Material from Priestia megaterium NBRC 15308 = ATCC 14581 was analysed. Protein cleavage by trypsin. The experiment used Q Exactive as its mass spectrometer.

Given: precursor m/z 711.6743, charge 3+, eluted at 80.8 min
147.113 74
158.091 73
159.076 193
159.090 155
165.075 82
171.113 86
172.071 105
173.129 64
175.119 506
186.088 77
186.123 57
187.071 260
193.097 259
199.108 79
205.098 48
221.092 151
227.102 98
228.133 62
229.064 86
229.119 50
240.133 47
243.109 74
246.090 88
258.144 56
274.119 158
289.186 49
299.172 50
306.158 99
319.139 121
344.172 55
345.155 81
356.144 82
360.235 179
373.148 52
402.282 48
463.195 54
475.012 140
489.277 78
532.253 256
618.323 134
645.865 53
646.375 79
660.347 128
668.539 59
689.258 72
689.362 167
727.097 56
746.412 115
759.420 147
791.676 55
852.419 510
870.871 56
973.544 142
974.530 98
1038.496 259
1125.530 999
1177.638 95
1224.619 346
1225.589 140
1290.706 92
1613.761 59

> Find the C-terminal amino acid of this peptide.
Arginine, written R.

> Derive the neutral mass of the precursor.
2132.001 Da, i.e. (m/z − 1.00728) × 3.

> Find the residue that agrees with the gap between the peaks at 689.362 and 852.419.
The spacing of 163.057 matches tyrosine (Y), whose residue mass is 163.063.

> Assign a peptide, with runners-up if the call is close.
GEIGYANGFVSWYAEEGKR
Estimated confidence: firm, 99%

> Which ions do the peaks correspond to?
- y(1) +R, 175.119
- y(3) +GK, 360.235
- y(4) +E, 489.277
- y(5) +E, 618.323
- y(6) +A, 689.362
- y(7) +Y, 852.419
- y(8) +W, 1038.496
- y(9) +S, 1125.530
- y(14), 1613.761
- b(2) +GE, 187.071
- y(1)-NH3, 158.091
- a(2), 159.076
- int(IG), 171.113
- int(NG), 172.071
- int(AN), 186.088
- int(GK), 186.123
- int(GY-CO), 193.097
- int(GF), 205.098
- int(GY), 221.092
- int(ANG), 243.109
- int(SW), 274.119
- int(NGF), 319.139
- imm W, 159.090

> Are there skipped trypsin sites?
The missed-cleavage count is 1, with no cut after K18.

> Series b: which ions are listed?
b2.